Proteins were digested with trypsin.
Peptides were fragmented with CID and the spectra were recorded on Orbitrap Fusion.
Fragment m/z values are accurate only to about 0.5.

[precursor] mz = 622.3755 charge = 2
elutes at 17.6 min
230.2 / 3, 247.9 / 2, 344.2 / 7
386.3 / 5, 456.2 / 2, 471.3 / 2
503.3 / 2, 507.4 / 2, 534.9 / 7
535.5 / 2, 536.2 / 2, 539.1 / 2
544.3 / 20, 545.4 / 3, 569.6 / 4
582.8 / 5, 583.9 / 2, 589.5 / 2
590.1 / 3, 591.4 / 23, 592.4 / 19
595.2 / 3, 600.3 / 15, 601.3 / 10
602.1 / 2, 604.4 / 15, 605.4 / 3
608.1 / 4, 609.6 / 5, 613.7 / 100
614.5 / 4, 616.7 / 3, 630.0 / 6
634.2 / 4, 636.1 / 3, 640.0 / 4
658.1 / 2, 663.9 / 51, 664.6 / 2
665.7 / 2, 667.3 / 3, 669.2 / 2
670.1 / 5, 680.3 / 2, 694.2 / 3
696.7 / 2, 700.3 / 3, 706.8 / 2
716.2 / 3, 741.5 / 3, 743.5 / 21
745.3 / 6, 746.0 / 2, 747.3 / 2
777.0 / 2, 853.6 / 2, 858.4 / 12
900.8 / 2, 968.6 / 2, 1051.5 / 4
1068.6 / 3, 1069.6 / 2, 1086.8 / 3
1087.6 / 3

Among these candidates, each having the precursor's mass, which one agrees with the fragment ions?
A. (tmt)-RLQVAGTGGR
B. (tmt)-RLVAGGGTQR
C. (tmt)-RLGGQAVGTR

Answer: C, (tmt)-RLGGQAVGTR.

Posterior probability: 0.99
Labelled peaks: 386.3 b1, 503.3 y5, 613.7 p-H2O(2+), 741.5 b5, 745.3 y8, 858.4 y9, 968.6 b8, 1051.5 b9-H2O